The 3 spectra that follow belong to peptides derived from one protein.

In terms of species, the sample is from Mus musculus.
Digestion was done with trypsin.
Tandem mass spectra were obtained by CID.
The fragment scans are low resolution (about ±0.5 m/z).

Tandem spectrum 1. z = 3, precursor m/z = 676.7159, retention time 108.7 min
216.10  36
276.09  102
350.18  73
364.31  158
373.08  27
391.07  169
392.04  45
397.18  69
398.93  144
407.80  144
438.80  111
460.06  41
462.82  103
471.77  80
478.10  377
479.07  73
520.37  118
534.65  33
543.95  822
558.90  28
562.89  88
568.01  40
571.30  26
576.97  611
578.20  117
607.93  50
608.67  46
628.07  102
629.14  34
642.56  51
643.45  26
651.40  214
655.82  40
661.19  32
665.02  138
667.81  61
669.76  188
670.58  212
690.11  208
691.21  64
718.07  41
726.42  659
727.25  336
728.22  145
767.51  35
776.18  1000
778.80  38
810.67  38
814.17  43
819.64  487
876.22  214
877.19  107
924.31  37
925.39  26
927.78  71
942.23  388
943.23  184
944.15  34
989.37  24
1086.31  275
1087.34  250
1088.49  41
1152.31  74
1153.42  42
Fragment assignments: 276.09 y2 +TR; 391.07 y3 +D; 478.10 y4 +S; 690.11 y6 +LV; 876.22 y7 +W; 438.80 y7^2+; 989.37 y8 +I; 1086.31 y9 +P; 543.95 y9^2+; 607.93 y10^2+ +Q; 651.40 y11^2+ +S; 571.30 b3 +(tmt)-IVE; 628.07 b4 +G; 814.17 b6 +VS; 407.80 b6^2+; 942.23 b7 +Q; 520.37 b8^2+ +P; 1152.31 b9 +I; 669.76 b10^2+ +W; 726.42 b11^2+ +L; 776.18 b12^2+ +V; 819.64 b13^2+ +S; 460.06 y4-H2O; 924.31 b7-H2O; 576.97 y5 or b9^2+; 670.58 precursor-H2O^3+; 392.04 y3 13C; 479.07 y4 13C; 629.14 b4 13C; 691.21 y6 13C; 877.19 y7 13C; 943.23 b7 13C; 1153.42 b9 13C
First choice: (tmt)-IVEGVSQPIWLVSDTR, secure, 99%

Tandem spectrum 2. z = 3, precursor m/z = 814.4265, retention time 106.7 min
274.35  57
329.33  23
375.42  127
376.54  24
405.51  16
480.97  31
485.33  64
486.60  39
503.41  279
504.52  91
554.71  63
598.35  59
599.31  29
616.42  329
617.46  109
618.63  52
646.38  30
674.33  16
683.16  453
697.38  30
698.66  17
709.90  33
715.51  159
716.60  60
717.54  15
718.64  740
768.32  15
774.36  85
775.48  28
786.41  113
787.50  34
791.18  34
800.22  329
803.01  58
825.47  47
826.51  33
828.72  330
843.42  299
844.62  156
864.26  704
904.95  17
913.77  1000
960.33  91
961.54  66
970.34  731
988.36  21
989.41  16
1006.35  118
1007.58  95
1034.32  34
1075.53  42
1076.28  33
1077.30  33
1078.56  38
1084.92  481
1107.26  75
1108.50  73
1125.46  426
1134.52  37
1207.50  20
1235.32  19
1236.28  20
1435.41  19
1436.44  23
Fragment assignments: 375.42 y3 +TVR; 503.41 y4 +Q; 616.42 y5 +I; 715.51 y6 +V; 786.41 y7 +A; 843.42 y8 +G; 1006.35 y9 +Y; 646.38 b4; 774.36 b5 +Q; 960.33 b6 +W; 683.16 b9^2+ +FQE; 718.64 b10^2+ +A; 800.22 b11^2+ +Y; 828.72 b12^2+ +G; 864.26 b13^2+ +A; 913.77 b14^2+ +V; 970.34 b15^2+ +I; 1084.92 b17^2+ +QT; 485.33 y4-H2O; 598.35 y5-H2O; 697.38 y6-H2O; 1075.53 b17-H2O^2+; 376.54 y3 13C; 504.52 y4 13C; 617.46 y5 13C; 716.60 y6 13C; 775.48 b5 13C; 787.50 y7 13C
First choice: (tmt)-TSDIQWFQEAYGAVIQTVR, secure, 99%

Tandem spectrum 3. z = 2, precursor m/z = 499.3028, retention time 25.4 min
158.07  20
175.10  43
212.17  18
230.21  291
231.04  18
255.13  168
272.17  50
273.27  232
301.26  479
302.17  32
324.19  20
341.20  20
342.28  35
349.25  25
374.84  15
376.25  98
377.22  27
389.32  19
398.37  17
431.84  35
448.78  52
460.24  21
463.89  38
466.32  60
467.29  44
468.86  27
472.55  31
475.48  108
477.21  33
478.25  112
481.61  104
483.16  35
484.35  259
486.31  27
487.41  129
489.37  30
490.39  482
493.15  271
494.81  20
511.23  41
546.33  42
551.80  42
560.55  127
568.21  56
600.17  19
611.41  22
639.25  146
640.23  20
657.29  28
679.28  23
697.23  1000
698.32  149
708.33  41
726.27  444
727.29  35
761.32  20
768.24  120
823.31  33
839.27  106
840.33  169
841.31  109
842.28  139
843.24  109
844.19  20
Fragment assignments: 175.10 y1 +R; 272.17 y2 +P; 697.23 y7; 511.23 b3 +(tmt)-APL; 568.21 b4 +G; 639.25 b5 +A; 726.27 b6 +S; 823.31 b7 +P; 679.28 y7-H2O; 493.15 b3-H2O; 708.33 b6-H2O; 483.16 a3; 490.39 precursor-H2O^2+; 640.23 b5 13C; 698.32 y7 13C; 727.29 b6 13C
First choice: (tmt)-APLGASPR, secure, 99%

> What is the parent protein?
Phosphomevalonate kinase (Pmvk, Q9D1G2).

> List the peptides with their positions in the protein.
APLGASPR (2-9), IVEGVSQPIWLVSDTR (95-110), TSDIQWFQEAYGAVIQTVR (112-130).

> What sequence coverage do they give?
43 of 192 residues, which is 22%.